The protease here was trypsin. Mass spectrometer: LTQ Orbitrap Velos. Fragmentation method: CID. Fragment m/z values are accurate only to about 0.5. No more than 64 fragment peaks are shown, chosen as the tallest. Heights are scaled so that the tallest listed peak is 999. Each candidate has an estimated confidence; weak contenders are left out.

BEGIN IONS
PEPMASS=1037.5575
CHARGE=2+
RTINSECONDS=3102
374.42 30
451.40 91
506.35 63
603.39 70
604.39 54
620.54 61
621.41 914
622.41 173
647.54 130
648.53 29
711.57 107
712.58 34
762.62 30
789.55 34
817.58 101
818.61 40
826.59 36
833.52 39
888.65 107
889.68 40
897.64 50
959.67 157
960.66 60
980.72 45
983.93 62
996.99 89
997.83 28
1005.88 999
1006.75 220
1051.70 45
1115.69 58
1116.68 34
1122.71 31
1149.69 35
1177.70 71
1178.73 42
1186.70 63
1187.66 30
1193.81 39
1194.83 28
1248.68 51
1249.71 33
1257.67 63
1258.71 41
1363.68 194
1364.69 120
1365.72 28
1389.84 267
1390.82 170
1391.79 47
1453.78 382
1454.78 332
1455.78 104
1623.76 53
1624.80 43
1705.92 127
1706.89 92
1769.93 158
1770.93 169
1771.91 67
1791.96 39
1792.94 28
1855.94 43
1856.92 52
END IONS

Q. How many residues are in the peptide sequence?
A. It contains 14 residues.

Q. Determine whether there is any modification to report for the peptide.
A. Yes, specifically an iTRAQ 8-plex tag on the N-terminus, oxidation on M12 and an iTRAQ 8-plex tag on K14.

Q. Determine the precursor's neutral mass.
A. Multiplying (m/z − 1.00728) by 2 gives a neutral mass of 2073.100 Da.

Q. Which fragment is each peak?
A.
451.40,y1
506.35,b2
603.39,b3-18
621.41,b3
622.41,b3 isotope
711.57,y3
712.58,y3 isotope
789.55,a5
817.58,b5
818.61,b5 isotope
826.59,y4
888.65,b6
889.68,b6 isotope
897.64,y5
959.67,b7
960.66,b7 isotope
1115.69,y7
1116.68,y7 isotope
1149.69,a9
1177.70,b9
1178.73,b9 isotope
1186.70,y8
1187.66,y8 isotope
1248.68,b10
1249.71,b10 isotope
1257.67,y9
1258.71,y9 isotope
1363.68,b11
1364.69,b11 isotope
1453.78,y11
1454.78,y11 isotope
1623.76,b13
1624.80,b13 isotope

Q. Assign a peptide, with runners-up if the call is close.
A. (itraq8)-SNDPVAAAFADM(ox)LK(itraq8) - confident, 99%